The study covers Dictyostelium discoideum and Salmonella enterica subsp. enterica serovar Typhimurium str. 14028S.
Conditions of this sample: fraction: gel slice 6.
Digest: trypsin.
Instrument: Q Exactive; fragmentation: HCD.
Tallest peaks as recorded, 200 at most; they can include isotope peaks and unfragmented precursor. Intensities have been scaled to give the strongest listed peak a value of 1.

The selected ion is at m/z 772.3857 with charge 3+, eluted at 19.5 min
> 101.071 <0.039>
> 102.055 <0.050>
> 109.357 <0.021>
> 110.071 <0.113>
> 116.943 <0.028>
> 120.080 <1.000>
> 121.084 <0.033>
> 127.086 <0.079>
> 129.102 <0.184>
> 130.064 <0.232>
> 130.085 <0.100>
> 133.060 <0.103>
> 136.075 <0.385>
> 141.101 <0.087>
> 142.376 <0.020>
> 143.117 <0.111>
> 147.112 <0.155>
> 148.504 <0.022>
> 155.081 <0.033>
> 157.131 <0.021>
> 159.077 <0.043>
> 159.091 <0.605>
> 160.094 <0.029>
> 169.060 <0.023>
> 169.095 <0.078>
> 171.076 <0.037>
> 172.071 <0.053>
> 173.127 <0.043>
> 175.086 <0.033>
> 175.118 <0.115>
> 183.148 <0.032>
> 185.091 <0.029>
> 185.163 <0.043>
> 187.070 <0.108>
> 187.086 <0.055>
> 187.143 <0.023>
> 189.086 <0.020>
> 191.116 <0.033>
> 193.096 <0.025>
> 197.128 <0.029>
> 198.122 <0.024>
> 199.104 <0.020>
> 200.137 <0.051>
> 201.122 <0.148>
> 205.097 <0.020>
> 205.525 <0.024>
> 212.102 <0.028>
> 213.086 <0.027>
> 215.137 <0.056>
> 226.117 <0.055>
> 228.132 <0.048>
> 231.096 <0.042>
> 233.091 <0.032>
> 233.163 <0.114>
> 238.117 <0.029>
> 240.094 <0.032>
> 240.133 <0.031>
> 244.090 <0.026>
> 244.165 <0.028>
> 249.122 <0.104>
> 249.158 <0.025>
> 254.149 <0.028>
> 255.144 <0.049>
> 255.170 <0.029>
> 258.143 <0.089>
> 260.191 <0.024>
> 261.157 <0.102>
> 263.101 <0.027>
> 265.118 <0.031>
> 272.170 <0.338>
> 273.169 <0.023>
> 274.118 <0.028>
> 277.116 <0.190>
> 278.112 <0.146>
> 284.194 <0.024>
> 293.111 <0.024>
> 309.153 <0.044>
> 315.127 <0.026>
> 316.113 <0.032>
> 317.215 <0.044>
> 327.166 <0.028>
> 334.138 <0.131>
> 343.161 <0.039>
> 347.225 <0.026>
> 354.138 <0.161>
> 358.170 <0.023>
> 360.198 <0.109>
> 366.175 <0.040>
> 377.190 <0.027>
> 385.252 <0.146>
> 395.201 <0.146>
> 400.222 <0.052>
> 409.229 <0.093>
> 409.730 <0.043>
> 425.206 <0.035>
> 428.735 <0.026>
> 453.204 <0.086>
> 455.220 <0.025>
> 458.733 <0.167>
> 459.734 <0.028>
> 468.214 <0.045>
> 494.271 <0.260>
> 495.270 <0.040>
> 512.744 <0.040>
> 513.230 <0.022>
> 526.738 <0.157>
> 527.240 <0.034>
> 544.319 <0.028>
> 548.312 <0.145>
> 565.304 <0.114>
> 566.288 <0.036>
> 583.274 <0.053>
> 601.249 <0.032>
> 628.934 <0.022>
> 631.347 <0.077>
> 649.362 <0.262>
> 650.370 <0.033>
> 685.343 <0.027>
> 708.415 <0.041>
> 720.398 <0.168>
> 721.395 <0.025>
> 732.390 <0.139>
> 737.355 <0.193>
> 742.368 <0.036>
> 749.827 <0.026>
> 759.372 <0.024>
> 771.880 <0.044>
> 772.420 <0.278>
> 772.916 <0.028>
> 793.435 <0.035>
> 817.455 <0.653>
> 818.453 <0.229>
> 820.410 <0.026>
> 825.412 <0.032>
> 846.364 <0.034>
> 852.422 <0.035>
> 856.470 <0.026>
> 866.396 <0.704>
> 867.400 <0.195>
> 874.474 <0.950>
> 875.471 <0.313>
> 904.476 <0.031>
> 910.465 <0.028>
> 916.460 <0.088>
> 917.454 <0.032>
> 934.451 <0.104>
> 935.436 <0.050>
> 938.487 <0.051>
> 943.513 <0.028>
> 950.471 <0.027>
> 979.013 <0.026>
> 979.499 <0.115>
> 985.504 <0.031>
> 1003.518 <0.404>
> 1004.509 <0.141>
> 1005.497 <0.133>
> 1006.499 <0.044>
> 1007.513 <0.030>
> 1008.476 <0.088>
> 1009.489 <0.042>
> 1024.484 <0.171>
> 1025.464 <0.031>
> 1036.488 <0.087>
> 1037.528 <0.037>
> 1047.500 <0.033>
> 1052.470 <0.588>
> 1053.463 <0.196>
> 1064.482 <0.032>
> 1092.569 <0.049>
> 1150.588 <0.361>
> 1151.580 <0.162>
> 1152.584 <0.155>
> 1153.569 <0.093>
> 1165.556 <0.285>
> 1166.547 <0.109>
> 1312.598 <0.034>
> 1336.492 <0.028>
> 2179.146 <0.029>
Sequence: VTH[Carbamidomethyl]VAGDEWLFEGPATYLPR (55%); alternatively [Carbamidomethyl]-VTHVAGDEWLFEGPATYLPR (15%); alternatively anything else (30%)
Precursor neutral mass: 2314.135 Da
Labelled peaks (top candidate): 102.055 [imm(E)], 110.071 [imm(H)], 120.080 [imm(F)], 121.084 [imm(F) 13C], 127.086 [GP-CO internal], 136.075 [imm(Y)], 141.101 [PA-CO internal], 155.081 [GP internal], 159.077 [EG-CO internal], 159.091 [imm(W)], 160.094 [imm(W) 13C], 169.060 [EG-H2O internal], 169.095 [PA internal], 173.127 [a2], 175.118 [y1], 187.070 [EG internal], 201.122 [b2], 226.117 [GPA internal], 228.132 [VAG internal], 233.163 [LF-CO internal], 244.090 [AGD internal], 249.122 [FE-CO internal], 255.144 [y2-NH3], 261.157 [LF internal], 265.118 [TY internal], 272.170 [y2], 277.116 [FE internal], 327.166 [GPAT internal], 334.138 [FEG internal], 343.161 [VAGD internal], 377.190 [b3-H2O], 385.252 [y3], 395.201 [b3], 400.222 [y7-H2O²⁺], 409.229 [y7²⁺], 409.730 [y7²⁺ 13C], 428.735 [y8-H2O²⁺], 494.271 [b4], 495.270 [b4 13C], 526.738 [b9²⁺], 527.240 [b9²⁺ 13C], 548.312 [y4], 565.304 [b5], 583.274 [b10²⁺], 631.347 [y5-H2O], 649.362 [y5], 650.370 [y5 13C], 720.398 [y6], 721.395 [y6 13C], 737.355 [b7], 817.455 [y7], 818.453 [y7 13C], 856.470 [y8-H2O], 866.396 [b8], 867.400 [b8 13C], 874.474 [y8], 875.471 [y8 13C], 985.504 [y9-H2O], 1003.518 [y9], 1024.484 [a9], 1052.470 [b9], 1150.588 [y10], 1165.556 [b10]